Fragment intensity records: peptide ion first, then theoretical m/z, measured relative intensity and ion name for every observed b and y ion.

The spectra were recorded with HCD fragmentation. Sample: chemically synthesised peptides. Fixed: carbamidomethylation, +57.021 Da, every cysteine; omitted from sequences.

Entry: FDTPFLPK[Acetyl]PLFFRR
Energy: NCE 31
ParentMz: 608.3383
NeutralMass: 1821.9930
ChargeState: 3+
mzs: [175.1190, 263.1026, 364.1503, 418.2505, 503.3033, 551.8297, 608.3717, 625.3569, 681.9059, 730.4323, 780.9561, 835.4937, 838.4696, 1102.6520, 1215.7361]
intensities: [40, 240, 40, 30, 20, 770, 400, 20, 430, 1000, 210, 60, 100, 60, 10]
ann: ["y1", "b2", "b3", "y6(2+)", "y7(2+)", "y8(2+)", "y9(2+)", "y4", "y10(2+)", "y11(2+)", "y12(2+)", "y6", "y13(2+)", "y8", "y9"]

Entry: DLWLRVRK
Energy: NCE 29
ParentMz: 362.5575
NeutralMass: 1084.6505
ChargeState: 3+
mzs: [147.1128, 229.1183, 279.6954, 336.2374, 402.2823, 429.2770, 485.8191]
intensities: [20, 20, 20, 180, 10, 1000, 70]
ann: ["y1", "b2", "y4(2+)", "y5(2+)", "y3", "y6(2+)", "y7(2+)"]

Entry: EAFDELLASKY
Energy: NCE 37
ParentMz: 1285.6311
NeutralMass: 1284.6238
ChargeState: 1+
mzs: [201.0870, 310.1761, 348.1554, 397.2082, 463.1823, 468.2453, 581.3293, 592.2249, 694.4134, 705.3090, 818.3931]
intensities: [911, 433, 254, 284, 1000, 194, 104, 716, 45, 269, 45]
ann: ["b2", "y2", "b3", "y3", "b4", "y4", "y5", "b5", "y6", "b6", "b7"]

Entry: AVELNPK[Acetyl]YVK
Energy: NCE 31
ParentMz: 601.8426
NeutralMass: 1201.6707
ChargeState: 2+
mzs: [147.1128, 171.1128, 246.1812, 300.1554, 338.7050, 395.7265, 409.2445, 413.2395, 527.2824, 579.3501, 624.3351, 676.4028, 790.4457, 903.5298, 1032.5724]
intensities: [80, 670, 50, 390, 80, 30, 130, 40, 20, 70, 30, 1000, 560, 440, 760]
ann: ["y1", "b2", "y2", "b3", "y5(2+)", "y6(2+)", "y3", "b4", "b5", "y4", "b6", "y5", "y6", "y7", "y8"]

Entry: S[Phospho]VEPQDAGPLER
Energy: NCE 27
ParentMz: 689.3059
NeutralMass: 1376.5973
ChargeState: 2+
mzs: [175.1190, 267.0740, 304.1616, 396.1166, 443.2249, 491.7513, 514.2984, 556.2725, 571.3198, 642.3569, 757.3839, 885.4424, 982.4952, 1111.5378]
intensities: [40, 80, 20, 100, 20, 1000, 50, 40, 160, 100, 140, 40, 650, 40]
ann: ["y1", "b2", "y2", "b3", "y8(2+)", "y9(2+)", "y4", "y10(2+)", "y5", "y6", "y7", "y8", "y9", "y10"]

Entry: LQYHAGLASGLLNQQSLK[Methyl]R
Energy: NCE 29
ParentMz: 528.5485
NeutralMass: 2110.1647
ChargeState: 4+
mzs: [175.1190, 242.1499, 271.6397, 307.1583, 317.2296, 334.2014, 335.6690, 371.8961, 387.2350, 392.2110, 405.2133, 419.9140, 427.7296, 430.3136, 444.2565, 471.2456, 499.7563, 500.7986, 517.3456, 542.2722, 556.2984, 557.3406, 569.6602, 585.8513, 613.3093, 624.0146, 629.3673, 645.4042, 664.8859, 666.7008, 670.3307, 721.4279, 749.9387, 773.4628, 783.4148, 785.4572, 853.9866, 854.4519, 887.5057, 998.5054, 1000.5898, 1111.5895]
intensities: [70, 130, 10, 20, 20, 10, 50, 20, 40, 40, 20, 30, 40, 10, 290, 10, 20, 580, 40, 80, 10, 180, 230, 600, 70, 290, 1000, 50, 490, 110, 190, 70, 250, 40, 180, 360, 50, 150, 80, 60, 40, 20]
ann: ["y1", "b2", "b4(2+)", "b5(2+)", "y2", "y8(3+)", "b6(2+)", "y9(3+)", "y6(2+)", "b7(2+)", "b3", "y11(3+)", "b8(2+)", "y3", "y7(2+)", "b9(2+)", "b10(2+)", "y8(2+)", "y4", "b4", "b11(2+)", "y9(2+)", "y16(3+)", "y10(2+)", "b5", "y17(3+)", "y11(2+)", "y5", "y12(2+)", "y18(3+)", "b6", "y13(2+)", "y14(2+)", "y6", "b7", "y15(2+)", "y16(2+)", "b8", "y7", "b10", "y8", "b11"]

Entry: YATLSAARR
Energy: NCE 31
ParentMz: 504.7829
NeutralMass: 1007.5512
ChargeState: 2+
mzs: [175.1190, 235.1077, 331.2201, 336.1554, 337.2088, 387.7327, 402.2572, 423.2512, 473.2943, 560.3263, 673.4104, 678.3457, 774.4581, 834.4468, 845.4952]
intensities: [1000, 770, 60, 500, 180, 580, 130, 360, 220, 440, 200, 100, 300, 410, 70]
ann: ["y1", "b2", "y2", "b3", "y6(2+)", "y7(2+)", "y3", "y8(2+)", "y4", "y5", "y6", "b7", "y7", "b8", "y8"]

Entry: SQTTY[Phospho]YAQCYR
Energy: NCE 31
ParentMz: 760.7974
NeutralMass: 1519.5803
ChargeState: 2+
mzs: [175.1190, 216.0979, 317.1456, 338.1823, 498.2129, 602.7283, 626.2715, 653.2521, 661.2229, 697.3086, 860.3719, 1103.4016, 1204.4493, 1305.4969]
intensities: [150, 710, 170, 140, 430, 90, 440, 80, 30, 640, 1000, 700, 700, 800]
ann: ["y1", "b2", "b3", "y2", "y3", "y8(2+)", "y4", "y9(2+)", "b5", "y5", "y6", "y7", "y8", "y9"]

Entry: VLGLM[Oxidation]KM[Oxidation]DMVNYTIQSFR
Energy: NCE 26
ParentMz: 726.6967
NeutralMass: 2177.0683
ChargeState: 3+
mzs: [175.1190, 213.1598, 270.1812, 322.1874, 325.6847, 376.2085, 383.2653, 409.2194, 457.7402, 460.7326, 514.7616, 526.2529, 530.3007, 537.2780, 575.7871, 632.8085, 650.3621, 658.3956, 714.3402, 751.4097, 764.8641, 805.4310, 821.4061, 824.8947, 898.4124, 914.4730, 920.4580, 954.9545, 983.4652, 1028.5160, 1040.0072, 1051.4984, 1127.5844, 1150.5669, 1258.6249, 1264.6099, 1373.6519, 1427.6731, 1520.6873]
intensities: [110, 400, 110, 70, 40, 30, 30, 260, 40, 200, 30, 180, 80, 590, 140, 260, 600, 20, 200, 1000, 50, 20, 30, 50, 130, 570, 100, 50, 860, 700, 60, 220, 120, 140, 30, 80, 20, 10, 20]
ann: ["y1", "b2", "b3", "y2", "y5(2+)", "y6(2+)", "b4", "y3", "y7(2+)", "b8(2+)", "y8(2+)", "b9(2+)", "b5", "y4", "b10(2+)", "b11(2+)", "y5", "b6", "b12(2+)", "y6", "b13(2+)", "b7", "b14(2+)", "y13(2+)", "y14(2+)", "y7", "b8", "y15(2+)", "y16(2+)", "y8", "y17(2+)", "b9", "y9", "b10", "y10", "b11", "y11", "b12", "y12"]

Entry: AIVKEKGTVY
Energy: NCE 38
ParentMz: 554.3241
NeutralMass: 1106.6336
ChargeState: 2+
mzs: [182.0812, 185.1284, 281.1496, 284.1969, 412.2918, 412.7292, 462.2635, 518.8055, 541.3344, 567.3137, 669.4294, 696.3563, 726.4509, 824.4512, 827.4985, 923.5197, 926.5670]
intensities: [520, 1000, 150, 80, 30, 90, 80, 20, 130, 260, 50, 220, 80, 470, 100, 330, 40]
ann: ["y1", "b2", "y2", "b3", "b4", "y7(2+)", "y8(2+)", "y9(2+)", "b5", "y5", "b6", "y6", "b7", "y7", "b8", "y8", "b9"]

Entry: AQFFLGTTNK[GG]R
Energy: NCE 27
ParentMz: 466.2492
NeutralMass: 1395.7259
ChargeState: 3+
mzs: [175.1190, 200.1030, 316.6774, 347.1714, 367.2012, 395.7119, 417.2568, 452.2540, 494.2398, 525.7881, 531.2997, 599.3224, 607.3239, 632.3475, 664.3453, 733.3951, 790.4166, 903.5007, 1050.5691]
intensities: [70, 640, 90, 140, 70, 100, 70, 270, 60, 160, 340, 240, 30, 460, 20, 250, 1000, 530, 40]
ann: ["y1", "b2", "y4(2+)", "b3", "y5(2+)", "y6(2+)", "y2", "y7(2+)", "b4", "y8(2+)", "y3", "y9(2+)", "b5", "y4", "b6", "y5", "y6", "y7", "y8"]

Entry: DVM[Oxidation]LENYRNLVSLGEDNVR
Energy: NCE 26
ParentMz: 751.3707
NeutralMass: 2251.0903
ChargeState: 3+
mzs: [175.1190, 215.1026, 362.1380, 388.2303, 401.7063, 445.2223, 475.2221, 494.7565, 503.2572, 519.2397, 576.2611, 604.2647, 632.2998, 632.8032, 682.3373, 686.3706, 689.3213, 725.8534, 767.9023, 802.4053, 824.9237, 889.4374, 945.9871, 988.5058, 1019.5048, 1037.4720, 1151.5150, 1264.5990, 1363.6675, 1450.6995]
intensities: [20, 80, 190, 40, 40, 30, 40, 10, 60, 20, 220, 40, 110, 350, 100, 50, 700, 70, 50, 180, 150, 1000, 250, 180, 160, 20, 80, 70, 30, 20]
ann: ["y1", "b2", "b3", "y3", "y7(2+)", "y8(2+)", "b4", "y9(2+)", "y4", "b8(2+)", "b9(2+)", "b5", "y5", "b10(2+)", "b11(2+)", "y12(2+)", "y6", "b12(2+)", "y13(2+)", "y7", "y14(2+)", "y8", "y16(2+)", "y9", "y17(2+)", "b8", "b9", "b10", "b11", "b12"]